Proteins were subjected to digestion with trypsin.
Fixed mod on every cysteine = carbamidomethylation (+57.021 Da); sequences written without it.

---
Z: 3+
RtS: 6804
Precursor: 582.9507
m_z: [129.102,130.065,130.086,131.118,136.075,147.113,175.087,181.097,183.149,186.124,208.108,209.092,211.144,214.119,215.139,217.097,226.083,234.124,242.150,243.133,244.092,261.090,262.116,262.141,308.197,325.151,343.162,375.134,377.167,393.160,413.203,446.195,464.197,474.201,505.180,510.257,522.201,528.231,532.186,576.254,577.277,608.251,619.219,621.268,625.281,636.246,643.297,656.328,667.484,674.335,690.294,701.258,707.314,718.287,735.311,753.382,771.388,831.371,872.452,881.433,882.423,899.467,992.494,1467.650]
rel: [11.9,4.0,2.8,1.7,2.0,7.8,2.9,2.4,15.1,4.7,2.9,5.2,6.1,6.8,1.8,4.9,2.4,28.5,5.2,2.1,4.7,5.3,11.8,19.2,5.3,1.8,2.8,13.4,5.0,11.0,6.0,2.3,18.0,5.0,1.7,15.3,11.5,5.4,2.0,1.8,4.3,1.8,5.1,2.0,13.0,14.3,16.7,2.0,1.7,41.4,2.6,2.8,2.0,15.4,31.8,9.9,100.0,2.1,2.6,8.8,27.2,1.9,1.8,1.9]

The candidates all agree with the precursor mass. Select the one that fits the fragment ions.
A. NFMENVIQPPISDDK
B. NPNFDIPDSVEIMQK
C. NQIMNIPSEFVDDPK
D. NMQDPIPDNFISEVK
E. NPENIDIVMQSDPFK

A, namely NFMENVIQPPISDDK.

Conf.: 99%
Ions assigned: 147.113 y1; 262.141 y2; 377.167 y3; 464.197 y4; 577.277 y5; 674.335 y6; 771.388 y7; 262.116 b2; 393.160 b3; 522.201 b4; 636.246 b5; 735.311 b6; 129.102 y1-H2O; 130.086 y1-NH3; 656.328 y6-H2O; 753.382 y7-H2O; 881.433 y8-H2O; 882.423 y8-NH3; 505.180 b4-NH3; 619.219 b5-NH3; 718.287 b6-NH3; 831.371 b7-NH3; 234.124 a2; 608.251 a5; 707.314 a6; 183.149 PI-CO internal; 186.124 NV-CO internal; 211.144 PI internal; 214.119 NV internal; 226.083 EN-H2O internal; 242.150 IQ internal; 244.092 EN internal; 261.090 ME internal; 308.197 PPI internal; 325.151 ENV-H2O internal; 343.162 ENV internal; 375.134 MEN internal; 413.203 PISD internal; 474.201 MENV internal; 510.257 PPISD internal; 528.231 PISDD internal; 625.281 PPISDD internal